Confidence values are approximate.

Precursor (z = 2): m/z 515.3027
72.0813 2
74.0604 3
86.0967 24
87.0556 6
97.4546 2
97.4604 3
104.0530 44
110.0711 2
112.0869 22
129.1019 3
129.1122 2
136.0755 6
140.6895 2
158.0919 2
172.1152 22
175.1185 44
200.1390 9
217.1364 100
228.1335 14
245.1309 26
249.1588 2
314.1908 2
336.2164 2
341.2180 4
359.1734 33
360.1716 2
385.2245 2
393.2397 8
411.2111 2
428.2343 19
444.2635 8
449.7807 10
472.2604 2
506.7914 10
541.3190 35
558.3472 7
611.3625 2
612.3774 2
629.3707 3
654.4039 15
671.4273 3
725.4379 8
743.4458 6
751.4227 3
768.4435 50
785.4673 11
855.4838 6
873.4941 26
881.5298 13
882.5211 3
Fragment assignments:
86.0967 → imm(L/I)
87.0556 → imm(N)
104.0530 → imm(M)
112.0869 → imm(R-NH3)
129.1122 → imm(R)
158.0919 → y1-NH3
175.1185 → y1
200.1390 → int LN-CO
217.1364 → a2
228.1335 → int LN
245.1309 → b2
314.1908 → y2-NH3
336.2164 → y5^2
341.2180 → int LNI
359.1734 → b3
393.2397 → y6^2
428.2343 → y3-NH3
444.2635 → a4
449.7807 → y7^2
472.2604 → b4
506.7914 → prec-NH3^2
541.3190 → y4-NH3
558.3472 → y4
654.4039 → y5-NH3
671.4273 → y5
768.4435 → y6-NH3
785.4673 → y6
855.4838 → b7
881.5298 → y7-NH3
Call: MLNILNRR
Posterior probability: 50%
Other candidates: MLNIINRR (prob. 50%)

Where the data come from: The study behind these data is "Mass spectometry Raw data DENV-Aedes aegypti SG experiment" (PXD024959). Species in the dataset: Aedes aegypti and Dengue virus. Cleavage enzyme: trypsin.